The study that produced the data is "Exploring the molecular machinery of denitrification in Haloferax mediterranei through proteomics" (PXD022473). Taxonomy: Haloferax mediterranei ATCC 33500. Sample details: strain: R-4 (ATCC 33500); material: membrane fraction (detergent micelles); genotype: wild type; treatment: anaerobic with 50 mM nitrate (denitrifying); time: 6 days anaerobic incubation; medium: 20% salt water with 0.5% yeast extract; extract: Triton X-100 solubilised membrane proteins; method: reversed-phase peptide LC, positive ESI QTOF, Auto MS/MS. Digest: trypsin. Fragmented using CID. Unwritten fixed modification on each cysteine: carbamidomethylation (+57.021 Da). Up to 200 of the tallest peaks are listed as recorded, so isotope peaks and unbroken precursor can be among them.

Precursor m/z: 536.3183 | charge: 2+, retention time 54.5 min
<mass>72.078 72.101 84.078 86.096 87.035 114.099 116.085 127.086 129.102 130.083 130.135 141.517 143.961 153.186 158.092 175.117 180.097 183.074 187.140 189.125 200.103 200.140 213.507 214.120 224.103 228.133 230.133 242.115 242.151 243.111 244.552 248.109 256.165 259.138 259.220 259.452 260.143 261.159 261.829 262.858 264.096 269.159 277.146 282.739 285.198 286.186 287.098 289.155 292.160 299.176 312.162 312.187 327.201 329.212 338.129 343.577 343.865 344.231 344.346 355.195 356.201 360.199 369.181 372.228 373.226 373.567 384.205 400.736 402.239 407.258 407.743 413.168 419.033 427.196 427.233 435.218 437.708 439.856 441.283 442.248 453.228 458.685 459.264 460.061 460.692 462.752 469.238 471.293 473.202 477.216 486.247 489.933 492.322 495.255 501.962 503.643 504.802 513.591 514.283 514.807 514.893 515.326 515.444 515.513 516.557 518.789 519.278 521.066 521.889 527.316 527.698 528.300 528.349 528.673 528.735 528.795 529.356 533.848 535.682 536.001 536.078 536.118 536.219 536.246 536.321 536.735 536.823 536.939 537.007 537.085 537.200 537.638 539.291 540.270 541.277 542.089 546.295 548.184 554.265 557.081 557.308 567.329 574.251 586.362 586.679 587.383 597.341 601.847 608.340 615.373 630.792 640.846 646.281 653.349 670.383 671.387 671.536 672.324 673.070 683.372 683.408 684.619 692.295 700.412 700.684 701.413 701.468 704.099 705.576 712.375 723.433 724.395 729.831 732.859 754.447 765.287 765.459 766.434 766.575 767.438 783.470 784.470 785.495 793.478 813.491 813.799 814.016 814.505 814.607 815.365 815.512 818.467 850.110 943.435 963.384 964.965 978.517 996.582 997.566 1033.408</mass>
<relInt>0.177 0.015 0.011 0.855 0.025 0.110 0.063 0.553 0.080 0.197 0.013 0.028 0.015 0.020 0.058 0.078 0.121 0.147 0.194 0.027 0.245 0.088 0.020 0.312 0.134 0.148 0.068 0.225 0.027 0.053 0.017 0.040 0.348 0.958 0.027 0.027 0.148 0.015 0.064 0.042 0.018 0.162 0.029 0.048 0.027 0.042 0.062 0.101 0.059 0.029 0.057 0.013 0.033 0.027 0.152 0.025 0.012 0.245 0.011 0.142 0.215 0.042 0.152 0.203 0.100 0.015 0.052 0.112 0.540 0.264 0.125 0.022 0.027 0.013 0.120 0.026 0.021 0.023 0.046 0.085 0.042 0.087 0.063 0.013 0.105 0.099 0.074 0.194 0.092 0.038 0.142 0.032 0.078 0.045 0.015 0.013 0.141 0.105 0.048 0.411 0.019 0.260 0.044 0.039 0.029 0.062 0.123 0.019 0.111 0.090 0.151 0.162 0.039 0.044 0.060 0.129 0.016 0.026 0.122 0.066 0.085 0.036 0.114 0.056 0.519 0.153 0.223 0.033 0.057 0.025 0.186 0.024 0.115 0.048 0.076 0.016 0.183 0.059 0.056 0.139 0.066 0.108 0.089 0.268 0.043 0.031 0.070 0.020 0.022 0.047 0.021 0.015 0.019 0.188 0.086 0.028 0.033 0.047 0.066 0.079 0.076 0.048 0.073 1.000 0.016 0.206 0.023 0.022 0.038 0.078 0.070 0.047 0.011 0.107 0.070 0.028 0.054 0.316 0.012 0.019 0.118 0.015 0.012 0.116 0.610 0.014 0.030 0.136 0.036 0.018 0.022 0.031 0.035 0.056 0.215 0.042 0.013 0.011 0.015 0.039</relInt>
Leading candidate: (carb)-SKINALLNR
Probability: 80%
Other candidates: SK(carb)INALLNR [5%]
Too few site-determining ions to place the modification firmly.
Taxon: Haloferax mediterranei
Observed mass: 1070.622 Da
Ion assignments, taking the likeliest candidate: y1 175.117; y2 289.155; y3 402.239; y4 515.326; y5 586.362; y6 700.412; y7 813.491; y7 2+ 407.258; y8 2+ 471.293; b2 259.138; b3 372.228; b5 557.308; b6 670.383; b7 783.470; y1-NH3 158.092; y6-NH3 683.372; b2-NH3 242.115; b3-NH3 355.195; b4-NH3 469.238; b5-H2O 539.291; b5-NH3 540.270; b6-NH3 653.349; b7-H2O 765.459; b7-NH3 766.434; a3 344.231; parent-H2O 2+ 527.316; internal IN 228.133; immonium L/I 86.096; b2 isotope 260.143; b6 isotope 671.387; y6 isotope 701.413; b7-NH3 isotope 767.438; b7 isotope 784.470